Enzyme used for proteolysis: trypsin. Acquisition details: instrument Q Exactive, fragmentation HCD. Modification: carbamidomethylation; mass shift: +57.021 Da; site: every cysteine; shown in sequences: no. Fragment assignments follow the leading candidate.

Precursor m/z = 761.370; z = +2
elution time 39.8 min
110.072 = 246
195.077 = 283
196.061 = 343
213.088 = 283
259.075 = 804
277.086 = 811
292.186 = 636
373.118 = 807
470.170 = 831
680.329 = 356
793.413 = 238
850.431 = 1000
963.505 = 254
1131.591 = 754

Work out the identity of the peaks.
  292.186 y2 +HK[Label:13C(6)15N(2)]
  680.329 y5 +DCL
  793.413 y6 +I
  850.431 y7 +G
  963.505 y8 +L
  1131.591 y10 +PA
  277.086 b2 +EM[Oxidation]
  213.088 b2-CH4SO
  259.075 b2-H2O
  373.118 b3-H2O
  470.170 b4-H2O
  110.072 imm H

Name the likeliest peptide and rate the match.
EM[Oxidation]NPALGIDCLHK[Label:13C(6)15N(2)] (99%)

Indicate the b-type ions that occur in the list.
b2.

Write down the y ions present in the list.
y2, y5, y6, y7, y8 and y10.

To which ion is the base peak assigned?
mz=850.431; ion=y7; description=the last 7 residues (GIDCLHK), charge 1+

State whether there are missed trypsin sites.
No, none.